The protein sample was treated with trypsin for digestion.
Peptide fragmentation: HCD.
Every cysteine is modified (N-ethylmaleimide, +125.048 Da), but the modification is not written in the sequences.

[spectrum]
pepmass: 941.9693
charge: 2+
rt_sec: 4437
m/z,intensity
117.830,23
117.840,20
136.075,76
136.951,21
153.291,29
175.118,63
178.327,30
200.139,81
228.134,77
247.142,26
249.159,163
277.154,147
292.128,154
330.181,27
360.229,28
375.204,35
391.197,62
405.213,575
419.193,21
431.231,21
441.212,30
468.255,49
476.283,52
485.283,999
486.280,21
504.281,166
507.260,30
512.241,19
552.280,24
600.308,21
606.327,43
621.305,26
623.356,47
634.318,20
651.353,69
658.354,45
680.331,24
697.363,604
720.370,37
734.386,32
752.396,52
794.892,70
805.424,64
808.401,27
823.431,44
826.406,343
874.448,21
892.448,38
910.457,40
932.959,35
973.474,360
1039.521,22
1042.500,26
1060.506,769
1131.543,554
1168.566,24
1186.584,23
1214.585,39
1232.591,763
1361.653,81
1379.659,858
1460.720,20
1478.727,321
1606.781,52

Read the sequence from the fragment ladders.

The precursor has m/z 941.9693 and charge 2+, which gives a neutral mass of 1881.924 Da.

Series: y; read from: C-terminus; start: water plus a proton (19.018):
y1 175.118: +156.100 = R
y? 485.283: +310.165 = a gap (residues unknown)
y? 600.308: +115.025 = D
y? 697.363: +97.055 = P
y? 826.406: +129.043 = E
y? 973.474: +147.068 = F
y? 1060.506: +87.032 = S
y? 1131.543: +71.037 = A
y? 1232.591: +101.048 = T
y? 1379.659: +147.068 = F
y? 1478.727: +99.068 = V
y? 1606.781: +128.054 = Q
Interval from the last y ion to the full peptide (MH+): 276.15 = a gap, perhaps L/I + Y

b ladder, starting at 1.007 for a proton, read from the N-terminus:
b2 277.154: +276.147 = a gap, perhaps L/I + Y
b3 405.213: +128.059 = Q
b4 504.281: +99.068 = V
b5 651.353: +147.072 = F
b6 752.396: +101.043 = T
b7 823.431: +71.035 = A
b? 1186.584: +363.153 = a gap (residues unknown)

So far the sequence reads <276.147>QVFTASFEPD<310.165>R, with masses in place of the unread parts.

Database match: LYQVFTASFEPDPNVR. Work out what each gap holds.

- LY: calculated 276.147, observed 276.147
- PNV: calculated 310.164, observed 310.165
Whole peptide: calculated 1881.926 Da, measured 1881.924.

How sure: 0.99
Assigned peaks: 136.075: imm(Y), 175.118: y1, 200.139: internal QV-CO, 228.134: internal QV, 247.142: internal VF, 249.159: a2, 277.154: b2, 292.128: internal YQ, 375.204: internal QVF, 391.197: internal YQV, 405.213: b3, 468.255: y4-NH3, 476.283: a4, 485.283: y4, 504.281: b4, 600.308: y5, 623.356: a5, 634.318: b5-NH3, 651.353: b5, 680.331: y6-NH3, 697.363: y6, 734.386: b6-H2O, 752.396: b6, 794.892: y14-H2O++, 805.424: b7-H2O, 808.401: y7-H2O, 823.431: b7, 826.406: y7, 892.448: b8-H2O, 932.959: precursor-H2O++, 973.474: y8, 1039.521: b9-H2O, 1042.500: y9-H2O, 1060.506: y9, 1131.543: y10, 1168.566: b10-H2O, 1186.584: b10, 1214.585: y11-H2O, 1232.591: y11, 1361.653: y12-H2O, 1379.659: y12, 1460.720: y13-H2O, 1478.727: y13, 1606.781: y14